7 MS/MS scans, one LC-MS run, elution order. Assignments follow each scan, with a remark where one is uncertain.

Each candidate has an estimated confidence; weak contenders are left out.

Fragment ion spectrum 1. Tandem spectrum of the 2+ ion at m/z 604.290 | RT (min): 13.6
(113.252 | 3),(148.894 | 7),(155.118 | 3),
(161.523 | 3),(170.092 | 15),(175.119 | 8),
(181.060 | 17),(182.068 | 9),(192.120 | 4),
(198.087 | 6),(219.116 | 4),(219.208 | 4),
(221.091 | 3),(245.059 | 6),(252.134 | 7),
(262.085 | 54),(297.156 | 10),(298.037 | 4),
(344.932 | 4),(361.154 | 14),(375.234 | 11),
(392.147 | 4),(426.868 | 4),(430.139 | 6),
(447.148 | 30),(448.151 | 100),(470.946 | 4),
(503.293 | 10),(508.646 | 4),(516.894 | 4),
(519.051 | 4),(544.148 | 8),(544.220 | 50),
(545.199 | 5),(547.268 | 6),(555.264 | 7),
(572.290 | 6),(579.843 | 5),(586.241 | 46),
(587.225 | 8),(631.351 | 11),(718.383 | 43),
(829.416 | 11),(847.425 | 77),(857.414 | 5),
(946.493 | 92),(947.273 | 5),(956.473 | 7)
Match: NM[+15.9949]VESQQSIR, 99%
Precursor neutral mass: 1206.565 Da
Peak labels: 175.12 is y1; 198.09 is b2-CH4SO; 245.06 is b2-NH3; 262.09 is b2; 297.16 is b3-CH4SO; 361.15 is b3; 375.23 is y3; 503.29 is y4; 547.27 is y9(2+); 572.29 is prec-CH4SO(2+); 631.35 is y5; 718.38 is y6; 829.42 is y7-H2O; 847.43 is y7; 946.49 is y8

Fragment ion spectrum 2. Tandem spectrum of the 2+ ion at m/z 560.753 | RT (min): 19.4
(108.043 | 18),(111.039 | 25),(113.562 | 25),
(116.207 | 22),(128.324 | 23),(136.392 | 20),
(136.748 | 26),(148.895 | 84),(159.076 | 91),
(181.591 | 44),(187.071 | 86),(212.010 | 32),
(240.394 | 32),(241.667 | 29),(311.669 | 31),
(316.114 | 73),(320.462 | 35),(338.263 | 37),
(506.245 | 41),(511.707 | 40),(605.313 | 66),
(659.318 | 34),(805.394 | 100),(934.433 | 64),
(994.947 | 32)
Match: DAEAEVEETK, 80%
Precursor neutral mass: 1119.491 Da
Peak labels: 159.08 is a2; 187.07 is b2; 316.11 is b3; 506.25 is y4; 605.31 is y5; 805.39 is y7; 934.43 is y8

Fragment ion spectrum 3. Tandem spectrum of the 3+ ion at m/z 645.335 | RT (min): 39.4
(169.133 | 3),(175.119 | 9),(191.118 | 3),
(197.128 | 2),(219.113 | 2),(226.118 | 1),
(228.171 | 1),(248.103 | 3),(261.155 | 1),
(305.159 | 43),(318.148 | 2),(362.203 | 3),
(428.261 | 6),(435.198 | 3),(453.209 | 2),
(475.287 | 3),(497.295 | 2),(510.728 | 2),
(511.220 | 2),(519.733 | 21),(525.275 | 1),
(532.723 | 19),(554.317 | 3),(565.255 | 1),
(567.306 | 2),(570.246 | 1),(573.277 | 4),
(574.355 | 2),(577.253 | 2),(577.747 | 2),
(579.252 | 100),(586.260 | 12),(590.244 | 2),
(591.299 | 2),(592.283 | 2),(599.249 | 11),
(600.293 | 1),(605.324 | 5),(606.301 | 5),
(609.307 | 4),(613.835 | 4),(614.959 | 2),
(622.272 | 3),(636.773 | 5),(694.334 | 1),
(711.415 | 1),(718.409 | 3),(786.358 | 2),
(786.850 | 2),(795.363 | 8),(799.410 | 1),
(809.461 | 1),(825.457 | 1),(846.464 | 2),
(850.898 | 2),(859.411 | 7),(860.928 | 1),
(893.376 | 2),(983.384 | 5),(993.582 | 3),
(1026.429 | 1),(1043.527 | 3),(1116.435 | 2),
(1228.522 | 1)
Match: PVEAGKEYDVQITEISR, 65%
Precursor neutral mass: 1932.983 Da
Peak labels: 169.13 is a2; 175.12 is y1; 197.13 is b2; 605.32 is y5; 694.33 is b7-NH3; 718.41 is y6; 846.46 is y7; 860.93 is y15-NH3(2+); 1043.53 is y9-NH3

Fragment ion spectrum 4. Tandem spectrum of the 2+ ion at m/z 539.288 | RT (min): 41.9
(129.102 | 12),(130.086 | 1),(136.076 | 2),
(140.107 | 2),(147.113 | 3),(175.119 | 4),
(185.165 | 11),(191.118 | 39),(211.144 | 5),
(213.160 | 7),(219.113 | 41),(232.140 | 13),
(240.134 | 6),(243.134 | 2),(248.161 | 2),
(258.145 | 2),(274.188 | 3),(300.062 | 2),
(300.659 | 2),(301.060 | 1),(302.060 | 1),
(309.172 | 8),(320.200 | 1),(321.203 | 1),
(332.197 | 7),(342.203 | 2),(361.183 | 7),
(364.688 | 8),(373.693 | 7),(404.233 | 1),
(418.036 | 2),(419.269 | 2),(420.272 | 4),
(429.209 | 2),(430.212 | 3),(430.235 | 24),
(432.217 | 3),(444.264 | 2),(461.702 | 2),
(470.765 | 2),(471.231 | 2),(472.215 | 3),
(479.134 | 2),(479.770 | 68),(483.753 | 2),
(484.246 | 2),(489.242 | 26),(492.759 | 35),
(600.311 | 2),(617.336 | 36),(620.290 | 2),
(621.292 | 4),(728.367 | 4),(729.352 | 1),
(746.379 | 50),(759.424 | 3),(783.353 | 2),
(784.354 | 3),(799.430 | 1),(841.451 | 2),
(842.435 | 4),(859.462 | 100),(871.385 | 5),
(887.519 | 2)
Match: ESLERASAGR selected as M+2, 60%
Precursor neutral mass: 1076.561 Da (M+2 peak)
Peak labels: 175.12 is y1; 232.14 is y2; 300.66 is y6-NH3(2+); 309.17 is y6(2+); 364.69 is y7-H2O(2+); 373.69 is y7(2+); 430.24 is y8(2+); 600.31 is y6-NH3; 617.34 is y6; 728.37 is y7-H2O; 729.35 is y7-NH3; 746.38 is y7; 841.45 is y8-H2O; 842.44 is y8-NH3; 859.46 is y8

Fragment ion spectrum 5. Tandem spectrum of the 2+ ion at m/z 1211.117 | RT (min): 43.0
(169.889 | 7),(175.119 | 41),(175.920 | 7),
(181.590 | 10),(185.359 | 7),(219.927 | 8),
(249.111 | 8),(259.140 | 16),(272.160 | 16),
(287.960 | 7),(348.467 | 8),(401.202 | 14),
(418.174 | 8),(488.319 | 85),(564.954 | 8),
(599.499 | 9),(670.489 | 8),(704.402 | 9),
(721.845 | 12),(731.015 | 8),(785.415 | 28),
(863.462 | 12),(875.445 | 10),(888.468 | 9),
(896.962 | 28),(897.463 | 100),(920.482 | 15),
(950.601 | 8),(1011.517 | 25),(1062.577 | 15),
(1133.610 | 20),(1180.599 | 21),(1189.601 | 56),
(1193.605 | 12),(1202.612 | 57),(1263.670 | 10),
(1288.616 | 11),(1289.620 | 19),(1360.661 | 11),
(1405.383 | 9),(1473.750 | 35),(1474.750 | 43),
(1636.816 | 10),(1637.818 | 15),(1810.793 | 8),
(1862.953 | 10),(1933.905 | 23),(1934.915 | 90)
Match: K[+56.0262]SEIDRYPNEATVGTTDIVTR, 80%; or [+56.0262]-KSEIDRYPNEATVGTTDIVTR, 5%
Too few site-determining ions to place the modification firmly.
Precursor neutral mass: 2420.219 Da
Peak labels for the leading candidate: 175.12 is y1; 259.14 is y2-NH3; 272.16 is b2; 401.20 is b3; 488.32 is y4; 721.85 is b12-H2O(2+); 785.42 is b6; 896.96 is y16(2+); 1062.58 is y10; 1133.61 is y11; 1202.61 is prec-NH3(2+); 1288.62 is b10; 1473.75 is y14; 1474.75 is y14 13C; 1636.82 is y15; 1637.82 is y15 13C; 1933.91 is b17

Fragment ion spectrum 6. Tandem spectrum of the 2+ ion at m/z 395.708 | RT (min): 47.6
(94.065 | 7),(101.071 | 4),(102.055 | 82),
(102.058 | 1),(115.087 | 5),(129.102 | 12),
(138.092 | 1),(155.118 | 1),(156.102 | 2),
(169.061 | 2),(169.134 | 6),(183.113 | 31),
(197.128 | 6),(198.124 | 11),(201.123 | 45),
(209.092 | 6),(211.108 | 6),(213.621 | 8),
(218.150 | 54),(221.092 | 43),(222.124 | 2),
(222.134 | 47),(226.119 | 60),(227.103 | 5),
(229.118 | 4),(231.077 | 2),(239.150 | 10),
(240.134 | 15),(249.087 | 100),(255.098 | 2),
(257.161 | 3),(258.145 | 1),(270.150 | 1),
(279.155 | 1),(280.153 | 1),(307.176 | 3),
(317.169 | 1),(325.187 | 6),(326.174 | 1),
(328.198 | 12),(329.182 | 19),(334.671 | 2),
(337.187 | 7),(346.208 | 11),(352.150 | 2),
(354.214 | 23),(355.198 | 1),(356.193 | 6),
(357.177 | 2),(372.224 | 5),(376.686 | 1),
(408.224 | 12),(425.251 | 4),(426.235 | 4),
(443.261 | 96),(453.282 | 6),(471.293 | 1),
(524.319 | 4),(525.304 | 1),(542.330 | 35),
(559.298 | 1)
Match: KEGEQAK selected as M+1, 55%
Precursor neutral mass: 789.401 Da (M+1 peak)
Peak labels: 101.07 is Imm-Q; 102.06 is Imm-E; 129.10 is y1-H2O; 201.12 is y2-NH3; 218.15 is y2; 240.13 is b2-H2O; 258.15 is b2; 328.20 is y3-H2O; 329.18 is y3-NH3; 346.21 is y3

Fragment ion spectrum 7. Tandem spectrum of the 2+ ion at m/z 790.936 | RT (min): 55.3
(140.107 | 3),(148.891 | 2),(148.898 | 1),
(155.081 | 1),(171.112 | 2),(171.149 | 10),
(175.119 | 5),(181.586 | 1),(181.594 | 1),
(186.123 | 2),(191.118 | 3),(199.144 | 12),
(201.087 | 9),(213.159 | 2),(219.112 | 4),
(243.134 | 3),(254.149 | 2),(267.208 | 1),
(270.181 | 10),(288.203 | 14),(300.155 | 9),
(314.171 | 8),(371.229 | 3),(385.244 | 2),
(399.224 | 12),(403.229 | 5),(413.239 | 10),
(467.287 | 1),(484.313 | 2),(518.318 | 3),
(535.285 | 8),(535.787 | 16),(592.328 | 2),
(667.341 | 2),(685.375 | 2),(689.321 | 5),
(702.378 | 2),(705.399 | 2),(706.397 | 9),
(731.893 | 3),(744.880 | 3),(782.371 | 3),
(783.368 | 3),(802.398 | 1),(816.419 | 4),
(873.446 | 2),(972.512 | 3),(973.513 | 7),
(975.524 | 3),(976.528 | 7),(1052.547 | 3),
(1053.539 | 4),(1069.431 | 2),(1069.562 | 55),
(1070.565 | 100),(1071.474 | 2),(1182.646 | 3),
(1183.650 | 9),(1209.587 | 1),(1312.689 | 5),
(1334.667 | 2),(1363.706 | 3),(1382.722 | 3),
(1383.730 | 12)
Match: VVAELPGVNK[+56.0262]DDLR, 90%
Precursor neutral mass: 1579.857 Da
Peak labels: 171.15 is a2; 175.12 is y1; 199.14 is b2; 254.15 is PGV internal; 270.18 is b3; 288.20 is y2; 300.16 is VAE internal; 314.17 is AEL internal; 371.23 is a4; 399.22 is b4; 403.23 is y3; 413.24 is VAEL internal; 535.29 is y9(2+); 667.34 is PGVNK[+56.0262]D internal; 702.38 is y5; 816.42 is y6; 972.51 is y8; 1069.56 is y9; 1182.65 is y10; 1382.72 is y12

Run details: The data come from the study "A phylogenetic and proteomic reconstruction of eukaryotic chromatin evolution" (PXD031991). Sample details: organism: Acanthamoeba castellanii; extract: acid-extracted histones. For digestion, trypsin was used. The instrument was Orbitrap Fusion Lumos, and the fragmentation method was HCD.